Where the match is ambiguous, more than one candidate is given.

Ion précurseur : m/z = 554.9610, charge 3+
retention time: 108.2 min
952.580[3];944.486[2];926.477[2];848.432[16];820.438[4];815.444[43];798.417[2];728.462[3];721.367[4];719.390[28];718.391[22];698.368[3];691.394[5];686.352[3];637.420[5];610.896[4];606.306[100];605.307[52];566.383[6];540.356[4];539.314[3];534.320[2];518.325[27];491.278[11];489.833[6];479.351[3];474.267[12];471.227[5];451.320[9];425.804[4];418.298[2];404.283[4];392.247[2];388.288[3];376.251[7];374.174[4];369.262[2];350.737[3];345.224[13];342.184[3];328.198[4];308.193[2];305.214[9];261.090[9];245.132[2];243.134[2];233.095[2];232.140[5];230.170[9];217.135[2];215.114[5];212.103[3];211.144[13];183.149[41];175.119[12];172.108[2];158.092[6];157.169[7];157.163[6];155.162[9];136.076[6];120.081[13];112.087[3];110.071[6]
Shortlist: {"[TMTpro]-ADDLEPIMELGR": "secure, 99%"}
Modifications: a TMTpro tag on the N-terminus
Bonds covered: 11 of 11
Species: Homo sapiens
Fragment annotation: R-NH3 immonium (112.087); y(1)-NH3 (158.092); y(1) (175.119); PI-CO internal (183.149); PI internal (211.144); y(2)-NH3 (215.114); IM-CO internal (217.135); y(2) (232.140); ME-CO internal (233.095); LE internal (243.134); IM internal (245.132); ME internal (261.090); cleaved tag (305.214); y(3)-NH3 (328.198); PIM internal (342.184); y(3) (345.224); IME internal (374.174); b(1) (376.251); EPIM internal (471.227); y(4) (474.267); b(2) (491.278); y(5) (605.307); b(3) (606.306); a(4) (691.394); y(6) (718.391); b(4) (719.390); y(7)-NH3 (798.417); y(7) (815.444); a(5) (820.438); b(5) (848.432); y(8)-H2O (926.477); y(8) (944.486)

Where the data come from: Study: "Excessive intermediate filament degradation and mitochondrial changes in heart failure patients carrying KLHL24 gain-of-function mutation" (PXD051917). Species: Homo sapiens. Proteins were subjected to digestion with trypsin. MS2 spectra: HCD, acquired on Orbitrap Exploris 480.